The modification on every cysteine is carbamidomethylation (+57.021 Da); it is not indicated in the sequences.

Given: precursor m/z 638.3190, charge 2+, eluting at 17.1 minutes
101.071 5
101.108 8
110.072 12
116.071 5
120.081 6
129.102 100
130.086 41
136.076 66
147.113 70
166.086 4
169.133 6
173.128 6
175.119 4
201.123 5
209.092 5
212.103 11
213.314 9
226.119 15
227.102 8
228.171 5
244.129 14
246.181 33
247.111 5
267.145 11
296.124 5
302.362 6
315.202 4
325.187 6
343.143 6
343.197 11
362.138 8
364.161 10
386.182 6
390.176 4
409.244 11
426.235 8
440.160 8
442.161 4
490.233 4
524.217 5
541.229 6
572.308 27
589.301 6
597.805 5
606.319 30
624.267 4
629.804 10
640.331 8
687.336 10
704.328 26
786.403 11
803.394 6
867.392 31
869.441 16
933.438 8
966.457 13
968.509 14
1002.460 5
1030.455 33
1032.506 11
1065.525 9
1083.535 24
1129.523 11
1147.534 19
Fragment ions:
- 147.113: y1
- 246.181: y2
- 409.244: y3
- 572.308: y4
- 687.336: y5
- 786.403: y6
- 933.438: y7
- 1032.506: y8
- 1147.534: y9
- 244.129: b2
- 343.197: b3
- 490.233: b4
- 589.301: b5
- 704.328: b6
- 867.392: b7
- 1030.455: b8
- 1129.523: b9
- 129.102: y1-H2O
- 130.086: y1-NH3
- 228.171: y2-H2O
- 869.441: y7-CH4SO
- 968.509: y8-CH4SO
- 1083.535: y9-CH4SO
- 226.119: b2-H2O
- 227.102: b2-NH3
- 325.187: b3-H2O
- 426.235: b4-CH4SO
- 640.331: b6-CH4SO
- 803.394: b7-CH4SO
- 966.457: b8-CH4SO
- 1065.525: b9-CH4SO
- 101.108: a1
- 315.202: a3
- 1002.460: a8
- 606.319: precursor-CH4SO 2+
- 629.804: precursor-NH3 2+
- 247.111: int VM(+15.99)
- 362.138: int DVM(+15.99)
- 442.161: int DYY
- 541.229: int VDYY
- 136.076: imm(Y)
Candidates:
  KDVM(+15.99)VDYYVK [0.99]
Molecular formula: C58H90N12O18S
Bonds covered: 9 of 9
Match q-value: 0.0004
Residues whose order the peaks leave open: none

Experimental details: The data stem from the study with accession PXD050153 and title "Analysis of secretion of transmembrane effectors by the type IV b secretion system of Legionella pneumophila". The sample comes from Legionella pneumophila. Enzyme used for proteolysis: trypsin. Tandem mass spectra were obtained on Q Exactive by means of HCD fragmentation.